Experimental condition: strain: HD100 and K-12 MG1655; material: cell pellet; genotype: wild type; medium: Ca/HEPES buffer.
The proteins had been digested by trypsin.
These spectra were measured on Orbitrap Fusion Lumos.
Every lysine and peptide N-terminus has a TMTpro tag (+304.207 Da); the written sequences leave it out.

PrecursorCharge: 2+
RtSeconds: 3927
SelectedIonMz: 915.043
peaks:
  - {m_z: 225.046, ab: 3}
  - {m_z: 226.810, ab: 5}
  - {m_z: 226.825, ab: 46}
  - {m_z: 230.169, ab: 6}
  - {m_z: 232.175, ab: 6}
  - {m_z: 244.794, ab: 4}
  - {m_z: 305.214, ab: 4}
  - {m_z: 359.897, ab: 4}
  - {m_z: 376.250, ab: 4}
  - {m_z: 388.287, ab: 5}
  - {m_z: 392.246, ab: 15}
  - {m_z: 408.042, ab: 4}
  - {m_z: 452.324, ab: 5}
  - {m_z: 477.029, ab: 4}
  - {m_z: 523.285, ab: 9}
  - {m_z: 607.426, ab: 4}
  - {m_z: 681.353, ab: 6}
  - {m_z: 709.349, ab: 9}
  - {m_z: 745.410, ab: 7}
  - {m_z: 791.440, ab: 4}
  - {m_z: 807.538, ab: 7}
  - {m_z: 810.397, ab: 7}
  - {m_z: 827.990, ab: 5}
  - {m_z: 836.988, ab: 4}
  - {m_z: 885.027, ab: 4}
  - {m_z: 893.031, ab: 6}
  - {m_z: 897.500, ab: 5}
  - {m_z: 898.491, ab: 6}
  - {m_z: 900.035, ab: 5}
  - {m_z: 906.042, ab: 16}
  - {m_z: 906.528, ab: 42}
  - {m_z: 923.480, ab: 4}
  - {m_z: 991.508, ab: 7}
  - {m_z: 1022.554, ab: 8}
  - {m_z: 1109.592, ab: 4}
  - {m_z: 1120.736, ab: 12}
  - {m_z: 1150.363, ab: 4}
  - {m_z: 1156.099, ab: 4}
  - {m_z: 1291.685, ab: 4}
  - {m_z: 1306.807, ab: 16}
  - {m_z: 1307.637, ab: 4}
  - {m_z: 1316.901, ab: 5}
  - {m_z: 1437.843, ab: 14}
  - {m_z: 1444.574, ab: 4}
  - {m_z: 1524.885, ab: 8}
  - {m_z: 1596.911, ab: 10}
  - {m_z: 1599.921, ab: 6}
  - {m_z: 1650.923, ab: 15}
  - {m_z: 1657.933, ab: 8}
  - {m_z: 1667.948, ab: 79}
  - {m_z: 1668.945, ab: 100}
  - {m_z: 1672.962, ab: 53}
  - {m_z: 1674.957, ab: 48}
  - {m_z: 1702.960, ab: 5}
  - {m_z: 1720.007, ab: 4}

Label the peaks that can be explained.
607.426 → y_2
807.538 → y_4
1120.736 → y_7
1306.807 → y_9
1437.843 → y_10
392.246 → b_1
523.285 → b_2
709.349 → b_4
810.397 → b_5
923.480 → b_6
1022.554 → b_7
1109.592 → b_8
827.990 → b_10^2
681.353 → a_4
906.042 → precursor-H2O^2
906.528 → precursor-NH3^2
305.214 → intact tag

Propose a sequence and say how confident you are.
SMGETLVSLKR - 99%